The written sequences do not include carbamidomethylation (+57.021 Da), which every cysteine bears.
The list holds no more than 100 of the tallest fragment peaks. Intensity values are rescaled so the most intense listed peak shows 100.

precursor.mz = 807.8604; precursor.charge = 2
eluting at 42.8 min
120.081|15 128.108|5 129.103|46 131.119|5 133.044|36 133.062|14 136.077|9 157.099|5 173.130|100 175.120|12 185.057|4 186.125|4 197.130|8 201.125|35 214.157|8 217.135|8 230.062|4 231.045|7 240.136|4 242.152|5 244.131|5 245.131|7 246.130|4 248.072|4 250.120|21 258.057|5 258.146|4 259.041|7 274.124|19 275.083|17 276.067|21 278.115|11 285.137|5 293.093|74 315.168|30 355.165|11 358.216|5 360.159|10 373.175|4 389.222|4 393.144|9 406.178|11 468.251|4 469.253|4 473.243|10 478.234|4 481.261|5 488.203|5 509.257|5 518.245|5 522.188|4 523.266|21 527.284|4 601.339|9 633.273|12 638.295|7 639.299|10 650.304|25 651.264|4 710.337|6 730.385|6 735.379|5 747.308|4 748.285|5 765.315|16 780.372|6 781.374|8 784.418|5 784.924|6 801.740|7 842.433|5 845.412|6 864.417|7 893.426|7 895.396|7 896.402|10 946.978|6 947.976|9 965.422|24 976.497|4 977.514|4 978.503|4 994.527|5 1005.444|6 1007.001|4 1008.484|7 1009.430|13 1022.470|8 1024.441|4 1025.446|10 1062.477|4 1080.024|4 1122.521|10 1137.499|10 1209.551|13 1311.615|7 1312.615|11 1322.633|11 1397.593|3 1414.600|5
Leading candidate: SINYDEKDPFLCN - secure
Mods: only the fixed ones
Molecular formula: C70H103N17O25S
Calculated mass: 1613.7032 Da
Error: +1.9 ppm
Intensity explained: 61%
Backbone bonds with an ion: 10 of 12
Peptide ends: one end was not made by the enzyme
Residues the ladder does not order: S1-I2, K7-D8
What each peak is: F immonium at 120.081, C(cam) immonium at 133.044, y1 at 133.062, Y immonium at 136.077, a2 at 173.130, b2 at 201.125, internal PF-CO at 217.135, internal EK-H2O at 240.136, internal KD at 244.131, internal PF at 245.131, internal LC-CO at 246.130, internal NY-CO at 250.120, internal EK at 258.146, internal LC at 274.124, y2-H2O at 275.083, y2-NH3 at 276.067, internal NY at 278.115, y2 at 293.093, b3 at 315.168, internal DEK-H2O at 355.165, internal PFL at 358.216, internal DPF at 360.159, internal DEK at 373.175, internal NYD at 393.144, y3 at 406.178, internal DPFL at 473.243, b4 at 478.234, internal DEKD at 488.203, internal PFLC at 518.245, internal NYDE at 522.188, y5-NH3 at 633.273, y5 at 650.304, y7 at 893.426, b8 at 965.422, y8-NH3 at 1005.444, y8 at 1022.470, b9 at 1062.477, y9 at 1137.499, b10 at 1209.551, b11 at 1322.633, y11-NH3 at 1397.593, y11 at 1414.600

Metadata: The protein sample was treated with trypsin for digestion. Tandem mass spectra were obtained on Orbitrap Exploris 480 by means of HCD fragmentation.